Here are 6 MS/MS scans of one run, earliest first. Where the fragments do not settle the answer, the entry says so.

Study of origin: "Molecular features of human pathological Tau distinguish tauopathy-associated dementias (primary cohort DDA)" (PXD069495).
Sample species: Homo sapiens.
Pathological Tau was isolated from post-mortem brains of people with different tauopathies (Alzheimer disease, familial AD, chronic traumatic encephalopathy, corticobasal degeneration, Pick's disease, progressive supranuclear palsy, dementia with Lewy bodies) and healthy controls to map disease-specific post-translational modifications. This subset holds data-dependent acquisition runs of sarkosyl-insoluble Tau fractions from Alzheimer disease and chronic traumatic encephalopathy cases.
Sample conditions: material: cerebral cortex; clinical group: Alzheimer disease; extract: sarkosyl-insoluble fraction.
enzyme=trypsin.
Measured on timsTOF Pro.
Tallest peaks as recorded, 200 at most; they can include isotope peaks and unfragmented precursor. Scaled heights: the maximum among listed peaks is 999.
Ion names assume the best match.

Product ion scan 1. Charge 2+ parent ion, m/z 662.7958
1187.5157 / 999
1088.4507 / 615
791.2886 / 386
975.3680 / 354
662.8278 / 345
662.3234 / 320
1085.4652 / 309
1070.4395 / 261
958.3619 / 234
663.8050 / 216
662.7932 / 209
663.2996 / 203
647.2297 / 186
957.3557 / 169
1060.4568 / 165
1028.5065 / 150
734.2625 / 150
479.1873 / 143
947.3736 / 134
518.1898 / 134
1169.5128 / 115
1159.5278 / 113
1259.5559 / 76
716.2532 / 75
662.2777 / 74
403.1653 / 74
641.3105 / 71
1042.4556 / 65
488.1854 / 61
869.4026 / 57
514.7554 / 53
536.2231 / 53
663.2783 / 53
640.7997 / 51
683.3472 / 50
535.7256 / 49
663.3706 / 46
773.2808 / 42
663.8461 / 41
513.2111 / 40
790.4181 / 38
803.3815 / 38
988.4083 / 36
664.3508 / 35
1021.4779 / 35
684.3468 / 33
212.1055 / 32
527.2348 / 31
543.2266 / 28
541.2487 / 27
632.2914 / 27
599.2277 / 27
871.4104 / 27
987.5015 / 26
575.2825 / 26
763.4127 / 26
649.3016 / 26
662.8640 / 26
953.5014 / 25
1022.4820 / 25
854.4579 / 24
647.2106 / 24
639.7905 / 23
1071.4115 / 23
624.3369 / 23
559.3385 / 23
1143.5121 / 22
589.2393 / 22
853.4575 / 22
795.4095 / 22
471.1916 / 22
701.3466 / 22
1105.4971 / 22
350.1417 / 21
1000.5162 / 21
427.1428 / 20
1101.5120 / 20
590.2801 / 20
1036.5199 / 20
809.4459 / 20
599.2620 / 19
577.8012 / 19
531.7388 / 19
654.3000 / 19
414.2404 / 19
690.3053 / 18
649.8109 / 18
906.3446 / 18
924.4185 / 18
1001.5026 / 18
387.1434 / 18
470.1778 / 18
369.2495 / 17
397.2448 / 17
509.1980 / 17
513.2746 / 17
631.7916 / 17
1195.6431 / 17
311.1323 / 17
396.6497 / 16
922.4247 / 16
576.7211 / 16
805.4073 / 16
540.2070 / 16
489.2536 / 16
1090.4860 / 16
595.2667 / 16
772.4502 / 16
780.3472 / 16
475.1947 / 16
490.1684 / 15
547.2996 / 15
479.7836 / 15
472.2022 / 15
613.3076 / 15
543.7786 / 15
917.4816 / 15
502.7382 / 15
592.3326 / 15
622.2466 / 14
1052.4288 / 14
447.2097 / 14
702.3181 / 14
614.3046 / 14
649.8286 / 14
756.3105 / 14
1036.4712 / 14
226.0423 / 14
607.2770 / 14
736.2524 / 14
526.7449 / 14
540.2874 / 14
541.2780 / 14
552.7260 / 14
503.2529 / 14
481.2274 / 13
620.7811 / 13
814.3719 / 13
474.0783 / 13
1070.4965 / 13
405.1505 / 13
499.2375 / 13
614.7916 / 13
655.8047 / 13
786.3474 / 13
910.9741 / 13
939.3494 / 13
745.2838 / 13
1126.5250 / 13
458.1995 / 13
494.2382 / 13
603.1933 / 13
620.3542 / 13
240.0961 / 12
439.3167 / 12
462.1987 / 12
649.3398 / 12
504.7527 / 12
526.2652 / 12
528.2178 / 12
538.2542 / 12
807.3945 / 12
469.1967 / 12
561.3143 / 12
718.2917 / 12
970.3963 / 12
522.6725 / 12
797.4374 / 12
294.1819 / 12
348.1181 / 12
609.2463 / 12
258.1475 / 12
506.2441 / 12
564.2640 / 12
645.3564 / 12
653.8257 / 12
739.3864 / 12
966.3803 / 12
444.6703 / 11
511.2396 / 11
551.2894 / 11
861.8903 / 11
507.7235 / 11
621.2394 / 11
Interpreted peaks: -
Best match: none found

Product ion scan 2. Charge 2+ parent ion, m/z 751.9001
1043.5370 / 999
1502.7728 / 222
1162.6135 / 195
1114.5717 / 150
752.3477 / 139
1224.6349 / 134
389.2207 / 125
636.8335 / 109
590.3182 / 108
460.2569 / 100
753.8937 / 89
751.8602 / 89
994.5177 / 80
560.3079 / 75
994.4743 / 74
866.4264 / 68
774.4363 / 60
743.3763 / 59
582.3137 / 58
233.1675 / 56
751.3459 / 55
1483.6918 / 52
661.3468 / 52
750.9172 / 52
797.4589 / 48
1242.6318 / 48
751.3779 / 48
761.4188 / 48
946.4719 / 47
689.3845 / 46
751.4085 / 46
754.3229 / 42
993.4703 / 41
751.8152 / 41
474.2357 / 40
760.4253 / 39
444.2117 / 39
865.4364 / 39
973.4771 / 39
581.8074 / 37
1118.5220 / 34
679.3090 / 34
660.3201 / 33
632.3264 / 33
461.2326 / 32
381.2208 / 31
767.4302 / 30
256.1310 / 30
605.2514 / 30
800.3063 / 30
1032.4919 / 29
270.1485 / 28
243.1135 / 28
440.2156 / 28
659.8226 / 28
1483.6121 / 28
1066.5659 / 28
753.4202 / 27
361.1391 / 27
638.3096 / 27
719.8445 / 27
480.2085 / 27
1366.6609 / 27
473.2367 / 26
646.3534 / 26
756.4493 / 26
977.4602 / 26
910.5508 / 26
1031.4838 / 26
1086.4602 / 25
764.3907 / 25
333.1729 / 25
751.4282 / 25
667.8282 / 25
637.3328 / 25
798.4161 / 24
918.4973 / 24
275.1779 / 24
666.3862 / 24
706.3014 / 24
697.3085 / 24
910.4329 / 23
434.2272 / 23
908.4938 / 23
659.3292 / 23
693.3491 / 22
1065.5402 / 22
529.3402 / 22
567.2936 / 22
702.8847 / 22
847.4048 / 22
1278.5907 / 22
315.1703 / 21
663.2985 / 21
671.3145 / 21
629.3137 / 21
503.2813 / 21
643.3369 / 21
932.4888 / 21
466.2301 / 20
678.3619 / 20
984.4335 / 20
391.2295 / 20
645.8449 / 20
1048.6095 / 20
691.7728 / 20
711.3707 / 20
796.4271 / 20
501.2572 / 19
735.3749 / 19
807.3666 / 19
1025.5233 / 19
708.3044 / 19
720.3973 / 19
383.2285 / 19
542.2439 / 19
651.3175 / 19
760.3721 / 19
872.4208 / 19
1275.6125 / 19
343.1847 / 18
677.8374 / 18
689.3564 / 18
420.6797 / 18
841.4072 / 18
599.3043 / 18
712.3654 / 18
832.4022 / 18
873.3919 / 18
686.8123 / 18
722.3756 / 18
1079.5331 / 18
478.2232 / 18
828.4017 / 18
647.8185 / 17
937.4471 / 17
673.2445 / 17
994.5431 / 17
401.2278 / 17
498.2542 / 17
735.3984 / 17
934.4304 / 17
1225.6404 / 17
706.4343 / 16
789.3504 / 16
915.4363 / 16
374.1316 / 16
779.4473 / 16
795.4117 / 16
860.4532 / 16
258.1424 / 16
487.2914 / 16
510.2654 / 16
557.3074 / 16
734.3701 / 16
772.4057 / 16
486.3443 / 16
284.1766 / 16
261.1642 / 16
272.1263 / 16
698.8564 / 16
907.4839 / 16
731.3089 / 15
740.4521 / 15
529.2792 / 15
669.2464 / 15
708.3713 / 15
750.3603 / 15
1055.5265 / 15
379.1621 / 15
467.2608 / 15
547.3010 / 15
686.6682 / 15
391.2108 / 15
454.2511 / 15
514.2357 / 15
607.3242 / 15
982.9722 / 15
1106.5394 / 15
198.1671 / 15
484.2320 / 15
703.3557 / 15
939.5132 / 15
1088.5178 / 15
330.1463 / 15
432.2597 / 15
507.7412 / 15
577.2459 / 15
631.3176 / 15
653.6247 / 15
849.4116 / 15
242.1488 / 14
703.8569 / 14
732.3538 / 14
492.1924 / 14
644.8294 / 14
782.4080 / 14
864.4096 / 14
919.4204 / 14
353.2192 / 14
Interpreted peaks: -
Best match: unidentified

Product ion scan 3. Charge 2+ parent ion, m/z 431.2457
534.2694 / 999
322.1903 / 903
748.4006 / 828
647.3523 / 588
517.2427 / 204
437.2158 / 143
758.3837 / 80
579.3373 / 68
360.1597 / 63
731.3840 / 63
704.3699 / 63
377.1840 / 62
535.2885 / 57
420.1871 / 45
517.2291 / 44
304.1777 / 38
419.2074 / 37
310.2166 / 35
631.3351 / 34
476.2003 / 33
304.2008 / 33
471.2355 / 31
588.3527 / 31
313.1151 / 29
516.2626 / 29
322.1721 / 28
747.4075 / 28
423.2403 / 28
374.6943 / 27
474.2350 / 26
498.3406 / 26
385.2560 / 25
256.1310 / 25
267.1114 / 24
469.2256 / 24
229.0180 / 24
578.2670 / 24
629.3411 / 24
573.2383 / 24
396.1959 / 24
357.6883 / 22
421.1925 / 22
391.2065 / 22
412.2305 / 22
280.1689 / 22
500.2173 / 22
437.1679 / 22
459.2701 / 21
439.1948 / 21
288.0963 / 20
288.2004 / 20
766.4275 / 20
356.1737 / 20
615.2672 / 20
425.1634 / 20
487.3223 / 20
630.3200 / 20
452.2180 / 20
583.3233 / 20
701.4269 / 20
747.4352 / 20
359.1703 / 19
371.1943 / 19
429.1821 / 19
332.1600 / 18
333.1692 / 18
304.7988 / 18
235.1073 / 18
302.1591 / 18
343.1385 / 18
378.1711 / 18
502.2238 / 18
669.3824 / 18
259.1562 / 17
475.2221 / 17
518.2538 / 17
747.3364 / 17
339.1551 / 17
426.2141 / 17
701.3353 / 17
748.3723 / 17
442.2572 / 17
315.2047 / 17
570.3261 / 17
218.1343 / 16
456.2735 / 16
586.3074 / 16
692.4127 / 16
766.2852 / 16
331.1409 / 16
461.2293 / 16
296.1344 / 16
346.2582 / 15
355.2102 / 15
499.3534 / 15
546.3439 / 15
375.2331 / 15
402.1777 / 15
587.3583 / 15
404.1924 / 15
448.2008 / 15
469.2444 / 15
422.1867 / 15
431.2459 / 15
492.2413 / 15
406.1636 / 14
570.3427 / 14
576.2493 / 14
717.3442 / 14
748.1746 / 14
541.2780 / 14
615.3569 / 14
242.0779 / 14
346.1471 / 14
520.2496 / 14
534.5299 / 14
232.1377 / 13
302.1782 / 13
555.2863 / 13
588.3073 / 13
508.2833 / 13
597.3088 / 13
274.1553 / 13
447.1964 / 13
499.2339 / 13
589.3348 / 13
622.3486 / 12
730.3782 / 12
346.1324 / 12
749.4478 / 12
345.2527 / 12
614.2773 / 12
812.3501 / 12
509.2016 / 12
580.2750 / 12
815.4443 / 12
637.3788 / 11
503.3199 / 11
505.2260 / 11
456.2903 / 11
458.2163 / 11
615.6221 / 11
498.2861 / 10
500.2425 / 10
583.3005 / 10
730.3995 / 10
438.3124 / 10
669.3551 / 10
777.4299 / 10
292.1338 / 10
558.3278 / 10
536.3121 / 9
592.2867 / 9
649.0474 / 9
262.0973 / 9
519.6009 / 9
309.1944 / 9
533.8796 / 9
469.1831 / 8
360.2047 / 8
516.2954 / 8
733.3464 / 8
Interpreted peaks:
- y_2-H2O, 304.1777
- b_3-H2O, 310.2166
- y_2, 322.1903
- internal PDF, 360.1597
- y_3-H2O, 419.2074
- y_3-NH3, 420.1871
- y_3-NH3 M+1, 421.1925
- parent²⁺, 431.2459
- y_3, 437.2158
- y_4-H2O, 516.2626
- y_4-NH3, 517.2427
- y_4, 534.2694
- y_5-H2O, 629.3411
- y_5, 647.3523
- y_6, 748.4006
Best match: ITLPDFR, high, 95%
Modified residues: none; Calculated mass: 860.4756 Da; Mass error: +1.4 ppm; Explained intensity: 59%

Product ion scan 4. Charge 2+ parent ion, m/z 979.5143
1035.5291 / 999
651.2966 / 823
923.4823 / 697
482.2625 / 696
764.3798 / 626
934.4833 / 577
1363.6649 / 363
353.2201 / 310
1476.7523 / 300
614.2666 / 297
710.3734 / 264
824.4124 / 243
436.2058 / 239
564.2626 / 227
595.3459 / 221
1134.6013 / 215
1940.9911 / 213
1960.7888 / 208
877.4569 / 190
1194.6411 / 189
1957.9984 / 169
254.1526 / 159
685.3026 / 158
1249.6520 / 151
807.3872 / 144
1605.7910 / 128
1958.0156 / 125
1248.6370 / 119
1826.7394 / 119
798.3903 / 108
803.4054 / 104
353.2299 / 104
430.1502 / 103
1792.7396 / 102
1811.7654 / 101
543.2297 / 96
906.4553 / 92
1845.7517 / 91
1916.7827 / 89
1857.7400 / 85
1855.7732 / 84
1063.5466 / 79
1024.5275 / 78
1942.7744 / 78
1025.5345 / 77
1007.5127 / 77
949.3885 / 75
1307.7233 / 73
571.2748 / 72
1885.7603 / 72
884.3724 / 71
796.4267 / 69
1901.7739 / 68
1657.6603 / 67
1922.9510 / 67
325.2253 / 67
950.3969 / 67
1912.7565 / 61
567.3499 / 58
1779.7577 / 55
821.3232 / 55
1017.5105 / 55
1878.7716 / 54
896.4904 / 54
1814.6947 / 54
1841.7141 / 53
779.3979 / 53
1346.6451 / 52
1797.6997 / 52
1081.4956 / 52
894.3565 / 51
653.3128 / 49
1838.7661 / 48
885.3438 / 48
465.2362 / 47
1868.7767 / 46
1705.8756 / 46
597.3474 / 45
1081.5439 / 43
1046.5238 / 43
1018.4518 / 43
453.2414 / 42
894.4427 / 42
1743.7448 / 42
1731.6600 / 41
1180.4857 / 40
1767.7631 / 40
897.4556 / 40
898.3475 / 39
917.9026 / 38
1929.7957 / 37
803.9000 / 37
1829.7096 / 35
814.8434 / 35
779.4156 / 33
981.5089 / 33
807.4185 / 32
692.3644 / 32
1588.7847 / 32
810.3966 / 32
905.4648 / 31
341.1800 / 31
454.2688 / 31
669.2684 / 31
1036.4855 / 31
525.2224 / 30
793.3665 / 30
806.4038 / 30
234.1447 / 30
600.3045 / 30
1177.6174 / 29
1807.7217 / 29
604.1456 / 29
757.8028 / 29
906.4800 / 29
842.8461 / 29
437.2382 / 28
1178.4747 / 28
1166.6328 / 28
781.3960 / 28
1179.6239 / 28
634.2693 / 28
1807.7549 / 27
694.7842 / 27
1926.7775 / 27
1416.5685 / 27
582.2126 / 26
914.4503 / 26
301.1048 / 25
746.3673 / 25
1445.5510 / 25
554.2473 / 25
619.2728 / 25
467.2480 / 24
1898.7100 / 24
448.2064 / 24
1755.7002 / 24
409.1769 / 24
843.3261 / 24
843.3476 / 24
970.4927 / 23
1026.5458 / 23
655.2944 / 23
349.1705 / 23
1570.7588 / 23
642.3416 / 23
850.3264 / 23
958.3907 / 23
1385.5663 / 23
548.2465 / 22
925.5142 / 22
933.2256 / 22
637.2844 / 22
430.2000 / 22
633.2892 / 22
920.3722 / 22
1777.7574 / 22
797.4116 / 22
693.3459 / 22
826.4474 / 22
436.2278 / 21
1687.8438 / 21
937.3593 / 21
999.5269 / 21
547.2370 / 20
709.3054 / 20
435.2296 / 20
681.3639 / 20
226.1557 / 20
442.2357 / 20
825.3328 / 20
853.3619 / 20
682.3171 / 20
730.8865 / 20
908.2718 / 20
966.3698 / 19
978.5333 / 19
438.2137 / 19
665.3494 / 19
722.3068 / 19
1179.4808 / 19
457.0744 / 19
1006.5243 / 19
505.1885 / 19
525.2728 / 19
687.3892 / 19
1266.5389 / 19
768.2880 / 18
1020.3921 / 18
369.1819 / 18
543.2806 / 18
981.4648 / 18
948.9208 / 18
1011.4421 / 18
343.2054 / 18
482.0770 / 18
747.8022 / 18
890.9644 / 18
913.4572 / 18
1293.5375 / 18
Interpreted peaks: -
Best match: no confident match

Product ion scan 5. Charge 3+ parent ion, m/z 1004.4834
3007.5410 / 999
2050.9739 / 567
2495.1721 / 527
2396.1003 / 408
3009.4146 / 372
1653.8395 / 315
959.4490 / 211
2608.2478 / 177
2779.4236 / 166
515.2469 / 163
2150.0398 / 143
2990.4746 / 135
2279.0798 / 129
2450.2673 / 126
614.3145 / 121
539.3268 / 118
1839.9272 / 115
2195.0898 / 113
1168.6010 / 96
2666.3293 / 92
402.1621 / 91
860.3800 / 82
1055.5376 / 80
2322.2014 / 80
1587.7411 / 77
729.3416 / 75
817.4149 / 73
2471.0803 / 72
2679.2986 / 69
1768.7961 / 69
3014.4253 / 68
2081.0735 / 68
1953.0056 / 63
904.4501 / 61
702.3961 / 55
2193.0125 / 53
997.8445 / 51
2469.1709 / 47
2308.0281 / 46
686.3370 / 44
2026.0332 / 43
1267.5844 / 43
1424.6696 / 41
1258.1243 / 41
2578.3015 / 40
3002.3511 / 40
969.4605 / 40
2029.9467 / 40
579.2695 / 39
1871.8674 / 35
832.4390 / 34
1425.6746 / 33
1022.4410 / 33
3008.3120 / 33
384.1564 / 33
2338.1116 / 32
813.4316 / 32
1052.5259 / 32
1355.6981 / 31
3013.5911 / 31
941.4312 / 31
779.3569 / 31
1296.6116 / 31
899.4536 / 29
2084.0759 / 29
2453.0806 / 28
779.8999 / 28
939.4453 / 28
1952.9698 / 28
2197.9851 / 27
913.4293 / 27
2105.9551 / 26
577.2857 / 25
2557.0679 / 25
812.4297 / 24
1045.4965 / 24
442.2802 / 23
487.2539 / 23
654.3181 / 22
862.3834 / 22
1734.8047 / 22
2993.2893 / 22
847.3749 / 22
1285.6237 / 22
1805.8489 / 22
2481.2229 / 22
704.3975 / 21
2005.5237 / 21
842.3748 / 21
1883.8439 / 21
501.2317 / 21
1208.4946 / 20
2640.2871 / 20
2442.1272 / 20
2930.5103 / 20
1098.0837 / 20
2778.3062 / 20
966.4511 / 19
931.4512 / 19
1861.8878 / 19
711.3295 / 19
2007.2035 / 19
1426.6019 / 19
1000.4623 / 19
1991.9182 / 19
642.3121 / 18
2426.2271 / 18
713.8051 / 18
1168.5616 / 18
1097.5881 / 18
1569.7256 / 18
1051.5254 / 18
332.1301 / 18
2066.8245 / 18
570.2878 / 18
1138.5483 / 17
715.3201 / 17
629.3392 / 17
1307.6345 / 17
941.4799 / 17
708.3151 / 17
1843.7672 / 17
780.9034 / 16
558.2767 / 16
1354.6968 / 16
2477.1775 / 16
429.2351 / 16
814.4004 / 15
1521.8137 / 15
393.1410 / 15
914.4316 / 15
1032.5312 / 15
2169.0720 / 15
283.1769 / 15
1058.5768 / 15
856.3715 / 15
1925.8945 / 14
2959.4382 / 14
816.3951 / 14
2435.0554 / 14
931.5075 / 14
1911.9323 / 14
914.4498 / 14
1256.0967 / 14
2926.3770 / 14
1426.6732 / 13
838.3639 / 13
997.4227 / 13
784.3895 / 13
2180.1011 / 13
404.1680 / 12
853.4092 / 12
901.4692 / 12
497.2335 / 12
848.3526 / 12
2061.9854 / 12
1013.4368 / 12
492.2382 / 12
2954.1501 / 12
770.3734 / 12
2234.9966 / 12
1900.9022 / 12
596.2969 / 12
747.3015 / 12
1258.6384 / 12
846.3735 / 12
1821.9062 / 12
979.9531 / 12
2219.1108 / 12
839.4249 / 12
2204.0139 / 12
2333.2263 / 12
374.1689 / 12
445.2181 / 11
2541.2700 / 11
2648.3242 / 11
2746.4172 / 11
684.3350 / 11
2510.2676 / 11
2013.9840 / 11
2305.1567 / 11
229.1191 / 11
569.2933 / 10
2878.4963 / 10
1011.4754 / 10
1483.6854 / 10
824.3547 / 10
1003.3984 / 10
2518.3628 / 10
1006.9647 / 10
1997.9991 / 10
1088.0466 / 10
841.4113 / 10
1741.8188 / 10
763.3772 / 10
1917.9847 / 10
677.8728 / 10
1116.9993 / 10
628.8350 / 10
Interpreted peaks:
- y_3-NH3, 445.2181
- b_10-NH3²⁺, 654.3181
- y_5, 686.3370
- y_11²⁺, 708.3151
- y_6-H2O, 842.3748
- y_6, 860.3800
- y_16²⁺, 969.4605
- b_17, 2050.9739
- y_19, 2338.1116
Best match: RDC[Propionamide]VEC[Propionamide]LLLHSGKPDNQTC[Propionamide]HSLC[Propionamide]R, very low, 35%
Further peaks fit a co-eluting peptide: SGDAAIVDMVPGKPMC[Propionamide]VESFSDYPPLGR/3 at m/z 1003.81, with b_5 402.1621, b_6 515.2469, y_5 539.3268, b_7 614.3145, b_8 729.3416, y_7 817.4149, y_8 904.4501, b_10 959.4490, y_10 1138.5483, y_11 1267.5844, y_15 1768.7961, b_18 1871.8674, b_20 2105.9551, y_19 2150.0398, b_22 2308.0281, y_21 2396.1003, b_23 2471.0803, y_22 2495.1721, y_23 2608.2478, y_24 2679.2986

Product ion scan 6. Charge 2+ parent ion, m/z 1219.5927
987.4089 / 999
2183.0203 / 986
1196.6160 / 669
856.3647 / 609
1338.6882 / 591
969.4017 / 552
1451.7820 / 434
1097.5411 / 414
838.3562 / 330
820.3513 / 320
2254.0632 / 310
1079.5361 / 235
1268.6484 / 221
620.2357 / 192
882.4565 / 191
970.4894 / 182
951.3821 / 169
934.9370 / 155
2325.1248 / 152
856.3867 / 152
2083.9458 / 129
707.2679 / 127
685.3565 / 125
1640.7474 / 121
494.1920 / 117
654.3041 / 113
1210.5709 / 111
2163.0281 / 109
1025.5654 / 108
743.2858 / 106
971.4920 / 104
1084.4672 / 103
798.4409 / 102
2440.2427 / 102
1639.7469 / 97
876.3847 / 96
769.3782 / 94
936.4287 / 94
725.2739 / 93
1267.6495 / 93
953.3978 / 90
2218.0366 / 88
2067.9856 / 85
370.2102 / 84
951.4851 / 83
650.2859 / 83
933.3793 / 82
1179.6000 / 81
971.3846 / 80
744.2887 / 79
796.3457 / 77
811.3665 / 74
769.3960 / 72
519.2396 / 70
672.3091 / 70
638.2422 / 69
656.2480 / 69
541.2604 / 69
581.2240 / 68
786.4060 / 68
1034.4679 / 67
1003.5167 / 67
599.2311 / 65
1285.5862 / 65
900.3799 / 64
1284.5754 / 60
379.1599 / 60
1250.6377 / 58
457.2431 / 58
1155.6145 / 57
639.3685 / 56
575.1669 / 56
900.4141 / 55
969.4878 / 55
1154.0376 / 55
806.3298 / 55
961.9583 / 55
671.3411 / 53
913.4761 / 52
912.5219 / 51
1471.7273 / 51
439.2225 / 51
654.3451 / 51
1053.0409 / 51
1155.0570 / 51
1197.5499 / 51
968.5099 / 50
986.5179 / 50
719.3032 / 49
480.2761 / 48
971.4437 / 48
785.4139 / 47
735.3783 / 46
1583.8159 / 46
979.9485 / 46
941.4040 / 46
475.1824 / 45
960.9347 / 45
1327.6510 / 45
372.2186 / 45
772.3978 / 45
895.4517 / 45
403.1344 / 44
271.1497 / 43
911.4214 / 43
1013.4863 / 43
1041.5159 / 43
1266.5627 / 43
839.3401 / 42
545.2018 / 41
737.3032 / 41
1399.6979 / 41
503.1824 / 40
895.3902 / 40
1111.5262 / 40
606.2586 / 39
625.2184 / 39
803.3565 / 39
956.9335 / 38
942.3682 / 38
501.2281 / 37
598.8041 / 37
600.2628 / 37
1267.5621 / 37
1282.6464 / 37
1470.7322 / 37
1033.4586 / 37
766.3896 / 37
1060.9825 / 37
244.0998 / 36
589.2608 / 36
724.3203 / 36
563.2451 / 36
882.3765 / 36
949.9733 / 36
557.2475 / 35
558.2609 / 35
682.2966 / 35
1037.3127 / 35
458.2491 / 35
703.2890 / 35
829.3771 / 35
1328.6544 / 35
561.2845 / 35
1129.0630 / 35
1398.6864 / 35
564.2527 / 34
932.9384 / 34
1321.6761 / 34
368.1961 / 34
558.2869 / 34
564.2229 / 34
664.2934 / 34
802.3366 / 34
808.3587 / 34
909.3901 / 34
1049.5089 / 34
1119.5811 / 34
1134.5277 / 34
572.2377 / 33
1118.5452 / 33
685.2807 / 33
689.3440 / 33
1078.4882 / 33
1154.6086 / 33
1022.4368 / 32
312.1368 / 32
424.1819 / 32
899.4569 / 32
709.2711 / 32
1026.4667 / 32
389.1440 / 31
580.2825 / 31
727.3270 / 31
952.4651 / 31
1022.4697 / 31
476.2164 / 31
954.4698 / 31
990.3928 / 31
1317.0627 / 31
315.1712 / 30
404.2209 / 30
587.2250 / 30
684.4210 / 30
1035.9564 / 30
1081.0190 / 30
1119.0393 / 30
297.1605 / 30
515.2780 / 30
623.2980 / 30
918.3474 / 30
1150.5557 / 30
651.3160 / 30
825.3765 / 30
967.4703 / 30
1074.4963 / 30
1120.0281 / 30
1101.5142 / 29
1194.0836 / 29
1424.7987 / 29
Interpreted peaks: -
Best match: unknown